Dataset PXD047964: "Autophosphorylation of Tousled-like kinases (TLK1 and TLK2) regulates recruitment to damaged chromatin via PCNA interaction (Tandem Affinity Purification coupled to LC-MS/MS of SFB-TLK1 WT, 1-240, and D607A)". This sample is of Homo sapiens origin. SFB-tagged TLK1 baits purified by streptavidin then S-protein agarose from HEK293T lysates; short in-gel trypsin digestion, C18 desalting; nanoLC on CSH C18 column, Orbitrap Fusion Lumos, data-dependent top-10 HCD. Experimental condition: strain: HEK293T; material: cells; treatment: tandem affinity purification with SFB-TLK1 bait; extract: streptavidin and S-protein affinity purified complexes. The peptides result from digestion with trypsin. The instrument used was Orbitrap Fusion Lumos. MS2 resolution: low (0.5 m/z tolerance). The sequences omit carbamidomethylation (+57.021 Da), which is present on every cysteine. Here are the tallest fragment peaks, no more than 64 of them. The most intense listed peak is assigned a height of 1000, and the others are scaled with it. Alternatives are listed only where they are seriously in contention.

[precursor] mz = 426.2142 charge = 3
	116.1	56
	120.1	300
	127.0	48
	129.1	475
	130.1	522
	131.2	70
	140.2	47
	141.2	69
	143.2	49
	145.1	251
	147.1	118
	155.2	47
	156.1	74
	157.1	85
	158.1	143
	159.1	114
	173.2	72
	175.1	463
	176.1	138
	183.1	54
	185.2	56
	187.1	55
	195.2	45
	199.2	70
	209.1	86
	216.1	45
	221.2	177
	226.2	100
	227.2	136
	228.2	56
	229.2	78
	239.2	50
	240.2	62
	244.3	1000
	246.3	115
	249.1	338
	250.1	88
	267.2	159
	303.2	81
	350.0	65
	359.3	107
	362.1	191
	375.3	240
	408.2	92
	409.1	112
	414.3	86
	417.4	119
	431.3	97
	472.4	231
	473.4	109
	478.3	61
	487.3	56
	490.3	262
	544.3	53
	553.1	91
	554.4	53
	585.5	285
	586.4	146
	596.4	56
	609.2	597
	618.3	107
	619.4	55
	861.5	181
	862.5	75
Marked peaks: y(1) at 175.1; y(4) at 490.3; y(3) at 375.3; y(4)-H2O at 472.4; y(7) at 861.5; y(1)-NH3 at 158.1; y(5) at 618.3; y(7) 2+ at 431.3; y(9) 2+ at 553.1; y(1)-H2O at 157.1; y(7) M+1 at 862.5; b(2) at 173.2; y(5) M+1 at 619.4; b(2)-H2O at 155.2
Sequence: TADKGWQN[Deamidated]SIR, near certain
Elemental formula: C54H85N17O19
Share of listed intensity explained: 23%
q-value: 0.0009